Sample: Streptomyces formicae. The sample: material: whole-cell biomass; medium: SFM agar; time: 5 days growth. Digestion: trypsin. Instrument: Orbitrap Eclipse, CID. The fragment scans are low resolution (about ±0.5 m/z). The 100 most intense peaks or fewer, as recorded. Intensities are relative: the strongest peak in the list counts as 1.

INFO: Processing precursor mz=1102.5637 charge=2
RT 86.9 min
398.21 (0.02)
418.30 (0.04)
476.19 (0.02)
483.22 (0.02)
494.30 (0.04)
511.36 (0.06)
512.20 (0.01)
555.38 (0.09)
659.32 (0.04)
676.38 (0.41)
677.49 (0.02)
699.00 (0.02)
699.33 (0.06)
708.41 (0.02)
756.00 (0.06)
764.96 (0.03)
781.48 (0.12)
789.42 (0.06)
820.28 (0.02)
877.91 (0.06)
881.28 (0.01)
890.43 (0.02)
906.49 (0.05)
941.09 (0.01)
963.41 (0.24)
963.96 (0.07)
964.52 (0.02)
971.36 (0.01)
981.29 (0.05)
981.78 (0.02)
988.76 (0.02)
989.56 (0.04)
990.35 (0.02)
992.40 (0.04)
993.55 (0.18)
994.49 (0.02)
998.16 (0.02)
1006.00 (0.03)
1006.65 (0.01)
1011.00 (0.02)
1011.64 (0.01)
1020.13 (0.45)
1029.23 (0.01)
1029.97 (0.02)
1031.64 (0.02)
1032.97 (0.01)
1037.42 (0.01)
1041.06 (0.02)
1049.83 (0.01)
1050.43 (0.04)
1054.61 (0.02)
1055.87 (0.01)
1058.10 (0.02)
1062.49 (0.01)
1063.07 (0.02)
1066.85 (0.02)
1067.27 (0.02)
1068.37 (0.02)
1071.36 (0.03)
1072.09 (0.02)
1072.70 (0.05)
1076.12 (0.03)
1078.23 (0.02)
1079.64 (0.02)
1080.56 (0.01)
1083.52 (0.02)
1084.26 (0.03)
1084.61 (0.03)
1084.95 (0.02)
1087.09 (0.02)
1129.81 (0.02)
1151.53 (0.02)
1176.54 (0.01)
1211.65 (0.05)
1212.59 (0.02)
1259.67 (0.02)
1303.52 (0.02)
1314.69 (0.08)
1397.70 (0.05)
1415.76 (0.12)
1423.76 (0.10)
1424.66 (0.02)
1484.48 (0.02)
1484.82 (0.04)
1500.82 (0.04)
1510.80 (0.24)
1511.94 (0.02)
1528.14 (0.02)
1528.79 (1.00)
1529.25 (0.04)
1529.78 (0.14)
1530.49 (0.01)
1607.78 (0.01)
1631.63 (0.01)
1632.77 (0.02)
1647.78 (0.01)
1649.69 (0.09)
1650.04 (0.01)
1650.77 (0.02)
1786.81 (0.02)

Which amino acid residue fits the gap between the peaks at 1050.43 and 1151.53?
Delta = 101.10; match: threonine (T) (residue mass 101.05).

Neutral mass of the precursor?
In daltons, 2203.113, from (m/z − 1.00728) × 2.

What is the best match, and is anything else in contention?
{"(tmtpro)-IHPEPDGTYTLPEGNLF": "almost certain"}

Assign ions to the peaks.
676.38 = y6 | 789.42 = y7 | 1211.65 = y11 | 1423.76 = y13 | 1649.69 = y15 | 418.30 = b1 | 555.38 = b2 | 781.48 = b4 | 993.55 = b6 | 1050.43 = b7 | 1151.53 = b8 | 1314.69 = b9 | 1415.76 = b10 | 708.41 = b10++ | 1528.79 = b11 | 764.96 = b11++ | 906.49 = b14++ | 963.41 = b15++ | 1020.13 = b16++ | 659.32 = y6-NH3 | 1632.77 = y15-NH3 | 1397.70 = b10-H2O | 1510.80 = b11-H2O | 1500.82 = a11 | 677.49 = y6 13C | 994.49 = b6 13C | 1212.59 = y11 13C | 1424.66 = y13 13C | 1511.94 = b11-H2O 13C

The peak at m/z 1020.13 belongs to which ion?
m/z: 1020.13 | Ion: b16++ | Description: the first 16 residues (IHPEPDGTYTLPEGNL), charge 2+

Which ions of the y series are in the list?
y6, y7, y11, y13 and y15.